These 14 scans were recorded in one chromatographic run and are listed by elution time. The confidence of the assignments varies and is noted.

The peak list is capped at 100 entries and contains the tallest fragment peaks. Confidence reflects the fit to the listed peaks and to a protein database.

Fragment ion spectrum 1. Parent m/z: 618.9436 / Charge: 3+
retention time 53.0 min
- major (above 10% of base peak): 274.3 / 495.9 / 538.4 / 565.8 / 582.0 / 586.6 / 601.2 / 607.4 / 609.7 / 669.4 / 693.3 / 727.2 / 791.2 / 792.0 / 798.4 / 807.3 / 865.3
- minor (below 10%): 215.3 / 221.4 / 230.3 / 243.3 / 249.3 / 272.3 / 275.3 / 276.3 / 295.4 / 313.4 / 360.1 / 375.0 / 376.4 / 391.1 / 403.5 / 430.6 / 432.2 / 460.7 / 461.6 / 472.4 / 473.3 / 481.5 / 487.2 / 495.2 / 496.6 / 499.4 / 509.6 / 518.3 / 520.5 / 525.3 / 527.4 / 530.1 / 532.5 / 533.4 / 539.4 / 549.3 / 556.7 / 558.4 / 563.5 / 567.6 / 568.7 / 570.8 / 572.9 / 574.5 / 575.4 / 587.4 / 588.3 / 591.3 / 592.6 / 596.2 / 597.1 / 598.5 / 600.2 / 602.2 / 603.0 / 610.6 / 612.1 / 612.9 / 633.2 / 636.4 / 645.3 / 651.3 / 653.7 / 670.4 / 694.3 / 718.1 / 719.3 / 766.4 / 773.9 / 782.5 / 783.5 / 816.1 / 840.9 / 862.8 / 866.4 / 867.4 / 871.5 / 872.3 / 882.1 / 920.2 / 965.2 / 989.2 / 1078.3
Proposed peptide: IEC[Carbamidomethyl]DDK[TMT6plex]GDGSC[Carbamidomethyl]DVR [very high]
PTMs: carbamidomethylation on C3, a TMT 6/10/11-plex tag on K6 and carbamidomethylation on C11
Order not fixed by the main ion series: D5-K6, G7-D8, C11-D12, V13-R14
Peak annotations: 807.3 is y12^2 | 582.0 is b8^2 | 538.4 is y12^3 | 791.2 is b12^2 or y7-17 | 727.2 is y11^2 | 274.3 is y2 | 865.3 is y8 | 693.3 is y6 | 495.9 is b6^2 | 669.4 is y10^2 | 871.5 is y13^2 | 243.3 is b2 | 866.4 is y8 iso1 | 694.3 is y6 iso1 | 549.3 is y4 | 518.3 is b4 | 636.4 is y5

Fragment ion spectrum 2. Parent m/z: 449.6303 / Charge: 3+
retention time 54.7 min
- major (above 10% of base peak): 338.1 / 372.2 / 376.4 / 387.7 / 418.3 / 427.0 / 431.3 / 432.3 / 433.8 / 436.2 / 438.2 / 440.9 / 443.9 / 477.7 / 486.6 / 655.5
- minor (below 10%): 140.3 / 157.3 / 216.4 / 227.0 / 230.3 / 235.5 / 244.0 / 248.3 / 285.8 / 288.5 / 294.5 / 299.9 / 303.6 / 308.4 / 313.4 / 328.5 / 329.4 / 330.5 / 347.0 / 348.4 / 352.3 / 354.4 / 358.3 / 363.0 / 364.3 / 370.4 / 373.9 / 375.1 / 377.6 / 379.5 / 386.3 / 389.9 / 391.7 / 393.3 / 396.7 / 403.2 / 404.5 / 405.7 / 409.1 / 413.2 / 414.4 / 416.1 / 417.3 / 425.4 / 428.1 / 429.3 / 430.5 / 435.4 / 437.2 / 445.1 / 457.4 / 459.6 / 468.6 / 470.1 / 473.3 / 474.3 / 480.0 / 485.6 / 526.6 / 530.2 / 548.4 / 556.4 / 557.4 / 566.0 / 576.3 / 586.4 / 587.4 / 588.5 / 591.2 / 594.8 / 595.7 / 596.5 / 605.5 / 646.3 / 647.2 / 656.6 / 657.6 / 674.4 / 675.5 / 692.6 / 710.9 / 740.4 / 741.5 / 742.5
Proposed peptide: K[TMT6plex]VVVSQTK[TMT6plex] [low]; [TMT6plex]-KVVVSQTK[TMT6plex] [very low]
Peak annotations, assuming the first: 443.9 is precursor-18^3 | 486.6 is b7^2 | 477.7 is y2 or b7-18^2 | 436.2 is b6^2 | 376.4 is y1 | 655.5 is b4 | 372.2 is b5^2 | 427.0 is b6-18^2 | 556.4 is b3 | 347.0 is y4^2 | 328.5 is b4^2 | 377.6 is y1 iso1 | 656.6 is b4 iso1 | 557.4 is b3 iso1 | 605.5 is y3 | 742.5 is b5 | 457.4 is b2

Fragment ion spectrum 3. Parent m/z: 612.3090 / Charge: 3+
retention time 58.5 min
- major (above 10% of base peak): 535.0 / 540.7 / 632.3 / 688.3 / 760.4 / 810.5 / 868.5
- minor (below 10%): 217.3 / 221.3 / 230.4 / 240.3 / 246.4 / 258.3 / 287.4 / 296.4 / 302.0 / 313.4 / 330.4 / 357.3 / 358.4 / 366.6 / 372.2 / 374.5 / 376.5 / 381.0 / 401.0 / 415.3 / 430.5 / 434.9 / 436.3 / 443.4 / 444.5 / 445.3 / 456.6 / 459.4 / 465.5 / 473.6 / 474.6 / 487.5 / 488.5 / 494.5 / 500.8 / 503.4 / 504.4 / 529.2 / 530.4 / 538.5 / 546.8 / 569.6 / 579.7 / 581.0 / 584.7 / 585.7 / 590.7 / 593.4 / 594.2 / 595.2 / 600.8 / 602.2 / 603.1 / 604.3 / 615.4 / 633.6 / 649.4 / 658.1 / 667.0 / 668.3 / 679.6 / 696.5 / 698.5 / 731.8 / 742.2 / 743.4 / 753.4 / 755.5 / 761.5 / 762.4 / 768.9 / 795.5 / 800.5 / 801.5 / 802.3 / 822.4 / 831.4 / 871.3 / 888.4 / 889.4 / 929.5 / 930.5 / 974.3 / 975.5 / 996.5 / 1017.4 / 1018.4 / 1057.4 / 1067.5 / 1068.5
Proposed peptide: ESPFK[TMT6plex]EQQEEQAR [very high]
PTMs: a TMT 6/10/11-plex tag on K5
Species: Mus musculus
Order not fixed by the main ion series: E1-S2, P3-F4, E10-R13
Peak annotations: 540.7 is y11^3 | 760.4 is y6 | 632.3 is y5 | 688.3 is y9^2 | 529.2 is b7-18^2 | 538.5 is b7^2 | 800.5 is b5-18 | 503.4 is y4 | 888.4 is y7 | 504.4 is y4 iso1 | 1017.4 is y8 | 889.4 is y7 iso1 | 1018.4 is y8 iso1

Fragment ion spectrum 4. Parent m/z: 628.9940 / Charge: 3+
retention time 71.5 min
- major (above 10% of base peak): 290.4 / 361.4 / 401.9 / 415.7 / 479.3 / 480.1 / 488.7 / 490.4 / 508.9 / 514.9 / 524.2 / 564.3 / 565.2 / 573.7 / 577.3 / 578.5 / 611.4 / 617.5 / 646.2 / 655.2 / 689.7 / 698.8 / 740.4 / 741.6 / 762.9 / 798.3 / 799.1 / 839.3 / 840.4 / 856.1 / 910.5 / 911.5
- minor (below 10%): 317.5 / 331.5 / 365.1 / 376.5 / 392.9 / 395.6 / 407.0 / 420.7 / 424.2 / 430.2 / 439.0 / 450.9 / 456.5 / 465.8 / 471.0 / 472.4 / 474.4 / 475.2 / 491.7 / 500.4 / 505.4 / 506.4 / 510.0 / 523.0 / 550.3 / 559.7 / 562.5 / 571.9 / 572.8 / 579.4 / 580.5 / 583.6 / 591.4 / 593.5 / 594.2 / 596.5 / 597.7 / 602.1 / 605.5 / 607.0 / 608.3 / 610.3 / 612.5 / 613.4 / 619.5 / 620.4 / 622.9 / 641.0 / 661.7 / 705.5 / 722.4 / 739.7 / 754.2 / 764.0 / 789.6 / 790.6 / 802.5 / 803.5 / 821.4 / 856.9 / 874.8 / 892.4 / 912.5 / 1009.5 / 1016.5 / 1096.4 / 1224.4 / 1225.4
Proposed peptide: K[TMT6plex]M[Oxidation]GVQSVAVYSEADR [high]
PTMs: a TMT 6/10/11-plex tag on K1 and oxidation on M2
Species: Mus musculus
Order not fixed by the main ion series: K1-G3, V4-S6, A13-D14
Peak annotations: 488.7 is b7^2 | 573.7 is b9^2 | 655.2 is b10^2 | 910.5 is y8 | 698.8 is b11^2 | 524.2 is b8^2 | 514.9 is b8-18^2 | 740.4 is y6 | 577.3 is y5 | 490.4 is y4 | 839.3 is y7 | 762.9 is b12^2 | 479.3 is b7-18^2 | 741.6 is y6 iso1 | 911.5 is y8 iso1 | 564.3 is b9-18^2 | 856.1 is b14^2 | 840.4 is y7 iso1 | 578.5 is y5 iso1 | 562.5 is b3 | 722.4 is y6-18 | 1009.5 is y9 | 821.4 is y7-18

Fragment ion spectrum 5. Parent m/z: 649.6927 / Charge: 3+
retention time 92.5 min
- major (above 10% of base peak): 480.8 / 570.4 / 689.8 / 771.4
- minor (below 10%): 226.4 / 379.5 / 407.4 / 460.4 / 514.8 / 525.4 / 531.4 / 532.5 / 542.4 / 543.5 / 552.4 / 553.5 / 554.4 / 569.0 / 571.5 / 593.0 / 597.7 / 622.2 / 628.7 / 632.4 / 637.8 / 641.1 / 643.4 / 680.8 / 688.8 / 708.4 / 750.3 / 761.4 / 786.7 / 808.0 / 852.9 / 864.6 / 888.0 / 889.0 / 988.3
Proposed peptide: ATAYYPSSFPEK[TMT6plex]K[TMT6plex] [very high]
PTMs: a TMT 6/10/11-plex tag on K12 and a TMT 6/10/11-plex tag on K13
Species: Mus musculus
Order not fixed by the main ion series: A1-T2, S7-F9, P10-K13
Peak annotations: 689.8 is y8^2 | 771.4 is y9^2 | 570.4 is b5 | 480.8 is y4^2 | 552.4 is b5-18 | 852.9 is y10^2 | 571.5 is b5 iso1 | 553.5 is b5-18 iso1 | 641.1 is y7^2 | 407.4 is b4 | 888.0 is y11^2

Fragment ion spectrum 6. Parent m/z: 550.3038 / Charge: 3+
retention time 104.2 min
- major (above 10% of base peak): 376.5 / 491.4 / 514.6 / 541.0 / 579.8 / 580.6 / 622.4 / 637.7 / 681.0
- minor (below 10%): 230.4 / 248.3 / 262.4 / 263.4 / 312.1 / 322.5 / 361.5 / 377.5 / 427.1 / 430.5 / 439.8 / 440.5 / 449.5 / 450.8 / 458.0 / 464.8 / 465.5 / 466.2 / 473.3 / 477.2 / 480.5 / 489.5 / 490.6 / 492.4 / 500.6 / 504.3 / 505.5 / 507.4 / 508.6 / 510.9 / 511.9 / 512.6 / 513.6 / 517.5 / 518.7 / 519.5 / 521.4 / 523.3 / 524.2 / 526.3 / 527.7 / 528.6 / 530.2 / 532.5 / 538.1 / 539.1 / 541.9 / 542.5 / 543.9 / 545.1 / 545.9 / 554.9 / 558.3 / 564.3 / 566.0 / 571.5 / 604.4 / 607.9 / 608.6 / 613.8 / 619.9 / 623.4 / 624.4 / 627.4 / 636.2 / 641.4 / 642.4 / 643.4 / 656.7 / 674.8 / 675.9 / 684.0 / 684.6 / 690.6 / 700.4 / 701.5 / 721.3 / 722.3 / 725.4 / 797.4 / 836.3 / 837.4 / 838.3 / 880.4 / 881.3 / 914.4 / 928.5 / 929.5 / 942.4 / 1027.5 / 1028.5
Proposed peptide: LIRDEGLMVMDK[TMT6plex] [very high]
PTMs: a TMT 6/10/11-plex tag on K12
Species: Mus musculus
Order not fixed by the main ion series: L1-E5, G6-L7
Peak annotations: 514.6 is b9^2 | 491.4 is y2 | 622.4 is y3 | 579.8 is b10^2 | 637.7 is b11^2 | 376.5 is y1 | 492.4 is y2 iso1 | 623.4 is y3 iso1 | 464.8 is b8^2 | 928.5 is b8 | 604.4 is y3-18 | 511.9 is y7^2 | 929.5 is b8 iso1 | 797.4 is b7 | 377.5 is y1 iso1

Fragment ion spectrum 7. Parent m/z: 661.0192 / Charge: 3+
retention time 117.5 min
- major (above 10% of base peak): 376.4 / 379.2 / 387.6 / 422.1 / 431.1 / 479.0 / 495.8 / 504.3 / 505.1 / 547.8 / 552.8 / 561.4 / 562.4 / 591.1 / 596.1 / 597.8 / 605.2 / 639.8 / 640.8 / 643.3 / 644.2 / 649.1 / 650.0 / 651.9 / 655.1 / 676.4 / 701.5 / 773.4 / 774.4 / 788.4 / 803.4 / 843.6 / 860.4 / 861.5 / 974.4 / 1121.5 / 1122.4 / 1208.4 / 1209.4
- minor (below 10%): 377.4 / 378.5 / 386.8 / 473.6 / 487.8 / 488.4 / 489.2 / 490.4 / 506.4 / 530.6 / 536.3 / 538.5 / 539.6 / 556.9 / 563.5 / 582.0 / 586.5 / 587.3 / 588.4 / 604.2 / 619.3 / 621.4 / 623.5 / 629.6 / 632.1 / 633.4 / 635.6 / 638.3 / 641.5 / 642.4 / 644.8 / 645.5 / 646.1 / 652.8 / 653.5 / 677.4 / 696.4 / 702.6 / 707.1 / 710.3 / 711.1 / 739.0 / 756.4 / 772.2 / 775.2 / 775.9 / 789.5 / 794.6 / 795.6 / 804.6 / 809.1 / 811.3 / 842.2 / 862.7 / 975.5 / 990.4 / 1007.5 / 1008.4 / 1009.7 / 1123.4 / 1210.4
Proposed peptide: DK[TMT6plex]DISWFSPNGEK[TMT6plex] [very high]
PTMs: a TMT 6/10/11-plex tag on K2 and a TMT 6/10/11-plex tag on K13
Species: Mus musculus
Order not fixed by the main ion series: D1-S5, N10-G11
Peak annotations: 605.2 is b8^2 | 387.6 is y5^2 | 431.1 is y6^2 | 773.4 is y5 | 561.4 is b7^2 | 860.4 is y6 | 774.4 is y5 iso1 | 505.1 is y2 | 376.4 is y1 | 597.8 is y8^2 | 1208.4 is b8 | 861.5 is y6 iso1 | 803.4 is b12^2 | 701.5 is b4 or b10-18^2 | 1209.4 is b8 iso1 | 974.4 is b6 | 504.3 is y7^2 | 1121.5 is b7 | 655.1 is precursor-18^3 | 788.4 is b5 | 676.4 is y4 | 1007.5 is y7 | 487.8 is b6^2 | 975.5 is b6 iso1 | 1008.4 is y7 iso1 | 377.4 is y1 iso1 | 739.0 is b11^2 | 789.5 is b5 iso1 | 677.4 is y4 iso1

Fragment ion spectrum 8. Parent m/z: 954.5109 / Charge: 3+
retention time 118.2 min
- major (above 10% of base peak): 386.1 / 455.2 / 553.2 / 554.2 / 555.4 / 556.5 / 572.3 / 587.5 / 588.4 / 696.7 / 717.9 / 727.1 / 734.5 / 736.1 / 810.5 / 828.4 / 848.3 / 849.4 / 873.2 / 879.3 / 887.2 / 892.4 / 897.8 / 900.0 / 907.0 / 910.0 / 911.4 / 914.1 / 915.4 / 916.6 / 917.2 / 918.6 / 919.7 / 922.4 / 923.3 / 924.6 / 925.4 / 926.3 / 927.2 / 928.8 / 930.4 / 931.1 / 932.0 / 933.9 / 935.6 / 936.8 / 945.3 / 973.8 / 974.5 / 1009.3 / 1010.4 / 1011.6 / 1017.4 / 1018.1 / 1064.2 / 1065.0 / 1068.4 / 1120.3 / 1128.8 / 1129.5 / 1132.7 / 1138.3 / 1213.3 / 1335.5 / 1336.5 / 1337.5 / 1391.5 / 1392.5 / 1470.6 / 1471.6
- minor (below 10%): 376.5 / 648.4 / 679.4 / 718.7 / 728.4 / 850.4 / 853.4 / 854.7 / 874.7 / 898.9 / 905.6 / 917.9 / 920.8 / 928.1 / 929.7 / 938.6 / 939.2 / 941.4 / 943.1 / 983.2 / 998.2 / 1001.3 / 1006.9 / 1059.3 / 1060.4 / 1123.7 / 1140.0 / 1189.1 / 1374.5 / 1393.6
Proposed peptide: LLEELETSPTK[TMT6plex]PETSQDFPNK[TMT6plex] [very high]
PTMs: a TMT 6/10/11-plex tag on K11 and a TMT 6/10/11-plex tag on K21
Species: Mus musculus
Order not fixed by the main ion series: T10-K11, P12-S15, P19-N20
Peak annotations: 974.5 is y13^2 | 587.5 is y3 | 1068.4 is y15^2 | 1391.5 is y10 | 1138.3 is b18^2 | 727.1 is b11-18^2 or b6 | 1392.5 is y10 iso1 | 736.1 is b11^2 | 1017.4 is y14^2 | 925.4 is y12^2 | 696.7 is y10^2 | 915.4 is b8 | 734.5 is y4 | 849.4 is y5 | 1132.7 is y16^2 | 879.3 is y19^3 | 828.4 is b7 | 1065.0 is b17^2 | 588.4 is y3 iso1 | 998.2 is b16-18^2 | 850.4 is y5 iso1 | 943.1 is b15^2 | 1189.1 is y17^2 | 1123.7 is y16-18^2 | 1006.9 is b16^2 | 376.5 is y1

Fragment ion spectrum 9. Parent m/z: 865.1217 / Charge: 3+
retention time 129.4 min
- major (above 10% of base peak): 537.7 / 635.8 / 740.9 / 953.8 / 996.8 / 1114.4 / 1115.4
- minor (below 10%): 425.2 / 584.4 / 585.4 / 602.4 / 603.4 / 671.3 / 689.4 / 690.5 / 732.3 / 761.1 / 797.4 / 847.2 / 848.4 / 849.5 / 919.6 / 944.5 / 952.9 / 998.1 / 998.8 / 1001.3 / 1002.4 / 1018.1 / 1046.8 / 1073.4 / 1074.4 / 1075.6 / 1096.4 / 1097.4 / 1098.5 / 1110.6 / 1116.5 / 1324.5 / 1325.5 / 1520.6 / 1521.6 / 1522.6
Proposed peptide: SESAQVSPNTIPLPVPQPNTC[Carbamidomethyl]K[TMT6plex] [high]
PTMs: carbamidomethylation on C21 and a TMT 6/10/11-plex tag on K22
Species: Mus musculus
Order not fixed by the main ion series: S1-V6, P8-T10, P12-L13, P14-V15, P16-Q17, P18-K22
Peak annotations: 740.9 is y11^2 | 996.8 is y16^2 | 537.7 is y7^2 | 1114.4 is b11 | 1115.4 is b11 iso1 | 635.8 is y9^2 | 797.4 is y12^2 | 602.4 is b6 | 848.4 is y5 | 952.9 is y15^2 | 1520.6 is b15 | 1521.6 is b15 iso1 | 1073.4 is y7 | 689.4 is b7 | 1096.4 is b11-18 | 1074.4 is y7 iso1 | 1324.5 is b13 | 1001.3 is b10 | 1325.5 is b13 iso1 | 603.4 is b6 iso1 | 1002.4 is b10 iso1 | 849.5 is y5 iso1 | 690.5 is b7 iso1

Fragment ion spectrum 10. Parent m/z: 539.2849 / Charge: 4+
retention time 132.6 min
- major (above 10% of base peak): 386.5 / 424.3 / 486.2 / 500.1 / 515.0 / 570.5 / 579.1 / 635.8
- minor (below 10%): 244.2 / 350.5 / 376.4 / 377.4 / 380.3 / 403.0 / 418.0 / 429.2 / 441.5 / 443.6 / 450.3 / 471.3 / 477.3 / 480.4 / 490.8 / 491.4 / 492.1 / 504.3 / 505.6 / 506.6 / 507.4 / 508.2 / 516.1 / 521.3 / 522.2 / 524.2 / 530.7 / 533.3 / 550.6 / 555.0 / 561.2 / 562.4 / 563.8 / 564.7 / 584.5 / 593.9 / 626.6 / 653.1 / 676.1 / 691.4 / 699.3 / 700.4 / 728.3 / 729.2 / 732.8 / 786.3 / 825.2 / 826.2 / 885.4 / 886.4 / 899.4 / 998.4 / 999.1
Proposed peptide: VSHFLDWIQSHIGEEK[TMT6plex] [very high]
PTMs: a TMT 6/10/11-plex tag on K16
Species: Mus musculus
Order not fixed by the main ion series: V1-F4, L5-D6, S10-H11, I12-E14
Peak annotations: 579.1 is y8^2 | 500.1 is b8^2 | 486.2 is y10^3 | 515.0 is y7^2 | 635.8 is y9^2 | 424.3 is y9^3 | 386.5 is y8^3 | 885.4 is b7 | 443.6 is b7^2 | 376.4 is y1 | 505.6 is y2 | 563.8 is b9^2 | 886.4 is b7 iso1 | 699.3 is b6 | 490.8 is b8-18^2 | 350.5 is b6^2 | 676.1 is b11^2 | 471.3 is b4 | 377.4 is y1 iso1 | 700.4 is b6 iso1 | 506.6 is y2 iso1

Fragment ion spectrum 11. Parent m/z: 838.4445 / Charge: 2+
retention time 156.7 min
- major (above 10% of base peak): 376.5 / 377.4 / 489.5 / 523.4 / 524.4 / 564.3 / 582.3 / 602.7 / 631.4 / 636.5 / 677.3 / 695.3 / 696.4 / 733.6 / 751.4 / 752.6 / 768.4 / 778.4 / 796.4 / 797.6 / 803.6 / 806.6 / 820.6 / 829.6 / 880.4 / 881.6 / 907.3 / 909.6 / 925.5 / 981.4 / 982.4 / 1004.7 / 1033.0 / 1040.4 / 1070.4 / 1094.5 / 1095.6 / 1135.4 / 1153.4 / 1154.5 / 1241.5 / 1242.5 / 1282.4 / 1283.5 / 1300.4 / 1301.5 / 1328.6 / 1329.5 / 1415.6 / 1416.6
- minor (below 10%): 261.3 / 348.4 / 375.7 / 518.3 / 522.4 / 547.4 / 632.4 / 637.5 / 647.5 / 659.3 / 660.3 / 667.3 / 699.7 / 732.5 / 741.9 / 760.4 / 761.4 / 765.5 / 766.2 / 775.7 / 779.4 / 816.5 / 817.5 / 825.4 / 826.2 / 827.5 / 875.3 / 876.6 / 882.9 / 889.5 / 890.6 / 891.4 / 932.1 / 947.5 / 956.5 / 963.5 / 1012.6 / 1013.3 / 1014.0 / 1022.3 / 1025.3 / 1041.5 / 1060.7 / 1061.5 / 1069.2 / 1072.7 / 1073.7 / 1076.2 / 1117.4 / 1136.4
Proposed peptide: M[Oxidation]LSSFLTEDLFK[TMT6plex] [very high]
PTMs: oxidation on M1 and a TMT 6/10/11-plex tag on K12
Species: Mus musculus
Order not fixed by the main ion series: M1-L2
Peak annotations: 523.4 is y2 | 981.4 is y6 | 751.4 is y4 | 1094.5 is y7 | 982.4 is y6 iso1 | 880.4 is y5 | 829.6 is precursor-18^2 | 636.5 is y3 | 695.3 is b6 | 1300.4 is b11 | 1328.6 is y9 | 881.6 is y5 iso1 | 1153.4 is b10 | 1095.6 is y7 iso1 | 524.4 is y2 iso1 | 1301.5 is b11 iso1 | 1282.4 is b11-18 | 1241.5 is y8 | 1135.4 is b10-18 | 1415.6 is y10 | 752.6 is y4 iso1 | 1040.4 is b9 | 1329.5 is y9 iso1 | 907.3 is b8-18 | 1283.5 is b11-18 iso1 | 677.3 is b6-18 | 1154.5 is b10 iso1 | 1416.6 is y10 iso1 | 1242.5 is y8 iso1 | 696.4 is b6 iso1 | 1136.4 is b10-18 iso1 | 963.5 is y6-18 | 1041.5 is b9 iso1 | 637.5 is y3 iso1 | 1022.3 is b9-18

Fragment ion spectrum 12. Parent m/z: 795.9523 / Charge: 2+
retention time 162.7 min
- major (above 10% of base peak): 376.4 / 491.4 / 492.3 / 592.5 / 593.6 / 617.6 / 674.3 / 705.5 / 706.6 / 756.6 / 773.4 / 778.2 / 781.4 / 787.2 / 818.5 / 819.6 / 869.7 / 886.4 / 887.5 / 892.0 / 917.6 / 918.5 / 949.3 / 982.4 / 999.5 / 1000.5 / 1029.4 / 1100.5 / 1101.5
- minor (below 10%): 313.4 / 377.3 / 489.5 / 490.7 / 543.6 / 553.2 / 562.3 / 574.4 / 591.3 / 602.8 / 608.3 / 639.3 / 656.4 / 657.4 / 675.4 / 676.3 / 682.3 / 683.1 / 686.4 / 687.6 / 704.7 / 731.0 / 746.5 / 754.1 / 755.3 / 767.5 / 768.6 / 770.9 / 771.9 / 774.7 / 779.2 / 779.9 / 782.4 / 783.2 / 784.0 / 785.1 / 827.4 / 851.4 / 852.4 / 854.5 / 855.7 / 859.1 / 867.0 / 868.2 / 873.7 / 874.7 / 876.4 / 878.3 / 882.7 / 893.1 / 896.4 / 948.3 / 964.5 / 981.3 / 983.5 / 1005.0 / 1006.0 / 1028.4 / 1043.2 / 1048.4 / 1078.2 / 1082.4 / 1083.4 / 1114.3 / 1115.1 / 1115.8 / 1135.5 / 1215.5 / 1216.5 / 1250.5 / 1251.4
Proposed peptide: NLLDSMVLITDK[TMT6plex] [very high]
PTMs: a TMT 6/10/11-plex tag on K12
Species: Mus musculus
Order not fixed by the main ion series: N1-M6
Peak annotations: 592.5 is y3 | 491.4 is y2 | 705.5 is y4 | 818.5 is y5 | 999.5 is b9 | 376.4 is y1 | 773.4 is b7 | 1100.5 is b10 | 787.2 is precursor-18^2 | 1000.5 is b9 iso1 | 886.4 is b8 | 1101.5 is b10 iso1 | 706.6 is y4 iso1 | 917.6 is y6 | 982.4 is b9-17 | 593.6 is y3 iso1 | 819.6 is y5 iso1 | 887.5 is b8 iso1 | 674.3 is b6 | 918.5 is y6 iso1 | 492.3 is y2 iso1 | 1215.5 is b11 | 1216.5 is b11 iso1 | 755.3 is b7-18 | 377.3 is y1 iso1 | 983.5 is b9-17 iso1 | 574.4 is y3-18 | 675.4 is b6 iso1 | 656.4 is b6-18 | 313.4 is a3

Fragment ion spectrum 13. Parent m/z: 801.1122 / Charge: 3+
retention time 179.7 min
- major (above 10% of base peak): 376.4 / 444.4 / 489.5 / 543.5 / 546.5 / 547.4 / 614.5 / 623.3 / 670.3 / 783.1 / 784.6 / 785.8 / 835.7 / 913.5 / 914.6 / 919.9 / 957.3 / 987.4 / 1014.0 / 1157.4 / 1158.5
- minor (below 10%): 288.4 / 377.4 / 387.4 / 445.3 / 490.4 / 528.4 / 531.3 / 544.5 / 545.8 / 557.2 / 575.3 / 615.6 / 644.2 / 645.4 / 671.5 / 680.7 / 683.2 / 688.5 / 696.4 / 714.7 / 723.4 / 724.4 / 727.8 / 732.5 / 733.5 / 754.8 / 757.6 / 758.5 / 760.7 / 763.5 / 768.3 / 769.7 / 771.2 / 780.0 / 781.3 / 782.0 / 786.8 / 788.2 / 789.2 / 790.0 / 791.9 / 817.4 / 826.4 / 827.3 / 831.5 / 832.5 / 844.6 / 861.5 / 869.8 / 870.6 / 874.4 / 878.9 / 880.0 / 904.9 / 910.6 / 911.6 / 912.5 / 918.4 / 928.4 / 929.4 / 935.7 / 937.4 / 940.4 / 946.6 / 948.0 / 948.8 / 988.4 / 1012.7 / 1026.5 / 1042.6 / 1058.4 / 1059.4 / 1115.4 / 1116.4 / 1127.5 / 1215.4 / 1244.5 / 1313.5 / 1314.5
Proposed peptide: DTTPLSVLC[Carbamidomethyl]GADIQVVSVGIK[TMT6plex] [very high]
PTMs: carbamidomethylation on C9 and a TMT 6/10/11-plex tag on K21
Species: Mus musculus
Order not fixed by the main ion series: D1-V7, L8-C9, G10-V15
Peak annotations: 919.9 is b18-18^2 | 546.5 is y3 | 1014.0 is b20^2 | 957.3 is b19^2 | 376.4 is y1 | 489.5 is y2 | 835.7 is b16^2 | 547.4 is y3 iso1 | 785.8 is b15^2 | 987.4 is b9 | 732.5 is y5 | 878.9 is b17^2 | 948.0 is b19-18^2 | 645.4 is y4 | 988.4 is b9 iso1 | 490.4 is y2 iso1 | 733.5 is y5 iso1 | 844.6 is y14^2 | 377.4 is y1 iso1 | 696.4 is b7-18 | 831.5 is y6

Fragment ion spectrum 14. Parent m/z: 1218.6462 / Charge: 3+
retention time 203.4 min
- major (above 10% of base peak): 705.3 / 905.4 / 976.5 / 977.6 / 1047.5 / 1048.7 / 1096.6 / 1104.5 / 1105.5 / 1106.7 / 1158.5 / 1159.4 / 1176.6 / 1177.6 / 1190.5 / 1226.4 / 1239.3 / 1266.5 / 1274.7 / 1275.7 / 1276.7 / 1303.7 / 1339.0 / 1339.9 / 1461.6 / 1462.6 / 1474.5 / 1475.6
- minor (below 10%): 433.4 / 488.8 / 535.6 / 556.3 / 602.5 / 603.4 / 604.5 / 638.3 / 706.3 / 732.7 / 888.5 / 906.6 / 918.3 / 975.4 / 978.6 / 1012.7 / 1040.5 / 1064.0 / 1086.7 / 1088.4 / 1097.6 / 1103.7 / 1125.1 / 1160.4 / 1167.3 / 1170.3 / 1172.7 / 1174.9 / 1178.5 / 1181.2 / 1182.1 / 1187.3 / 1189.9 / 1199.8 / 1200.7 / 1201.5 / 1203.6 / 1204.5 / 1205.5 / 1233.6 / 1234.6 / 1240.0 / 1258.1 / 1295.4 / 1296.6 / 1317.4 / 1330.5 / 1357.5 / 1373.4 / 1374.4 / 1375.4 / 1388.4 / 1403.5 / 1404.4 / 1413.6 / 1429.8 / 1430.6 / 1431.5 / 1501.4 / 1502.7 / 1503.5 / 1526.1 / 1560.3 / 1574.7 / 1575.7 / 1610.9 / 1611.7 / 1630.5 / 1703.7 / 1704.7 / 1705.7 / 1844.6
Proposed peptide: no confident match

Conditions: The sample originates from Mus musculus. Lysate methanol-precipitated, dissolved in urea, reduced with TCEP, alkylated with iodoacetamide, biotinylated proteins enriched on streptavidin beads, trypsin digested, TMT labeled and pooled; EASY PepMap RSLC C18 nanoLC on Orbitrap Fusion Tribrid. Sample conditions: strain: C2C12; material: myoblast cells; treatment: APEX-galectin-1 proximity labeling; extract: streptavidin enrichment of biotinylated proteins. Protein cleavage by trypsin. Fragment spectra were generated by CID and measured on Orbitrap Fusion. Fragment masses are of low resolution, good to about 0.5 m/z.